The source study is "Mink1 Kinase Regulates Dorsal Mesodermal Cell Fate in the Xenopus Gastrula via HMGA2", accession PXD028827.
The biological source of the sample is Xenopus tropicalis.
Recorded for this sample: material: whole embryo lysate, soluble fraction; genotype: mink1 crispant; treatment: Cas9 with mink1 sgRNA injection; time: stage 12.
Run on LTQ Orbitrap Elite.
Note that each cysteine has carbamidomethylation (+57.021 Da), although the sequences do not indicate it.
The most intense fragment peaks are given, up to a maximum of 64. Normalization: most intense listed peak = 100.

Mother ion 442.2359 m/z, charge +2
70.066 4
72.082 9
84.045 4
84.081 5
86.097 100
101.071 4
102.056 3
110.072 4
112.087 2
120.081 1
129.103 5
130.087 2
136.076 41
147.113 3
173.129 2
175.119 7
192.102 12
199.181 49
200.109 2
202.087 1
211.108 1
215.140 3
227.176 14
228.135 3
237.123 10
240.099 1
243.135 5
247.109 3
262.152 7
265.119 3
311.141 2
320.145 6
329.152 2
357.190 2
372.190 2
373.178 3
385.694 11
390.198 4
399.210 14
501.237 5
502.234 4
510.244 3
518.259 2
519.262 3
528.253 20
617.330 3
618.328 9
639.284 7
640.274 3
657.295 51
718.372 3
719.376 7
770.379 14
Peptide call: LLQ(deam)EHSR [0.99]
Mods: deamidation on Q3; Calculated monoisotopic mass: 882.4559 Da; Error: +1.5 ppm; Intensity explained: 67%; Neutral mass: 882.457 Da; Residues whose order the peaks leave open: none
Assigned peaks:
imm(E-H2O): 84.045
imm(L/I): 86.097
imm(E): 102.056
imm(H): 110.072
imm(R-NH3): 112.087
y(1): 175.119
a(2): 199.181
int(LQ(deam)-CO): 215.140
b(2): 227.176
int(LQ(deam)): 243.135
y(2): 262.152
y(5)-H2O²⁺: 320.145
y(5)²⁺: 329.152
y(6)²⁺: 385.694
y(3): 399.210
y(4)-H2O: 510.244
y(4): 528.253
y(5)-H2O: 639.284
y(5)-NH3: 640.274
y(5): 657.295
y(6): 770.379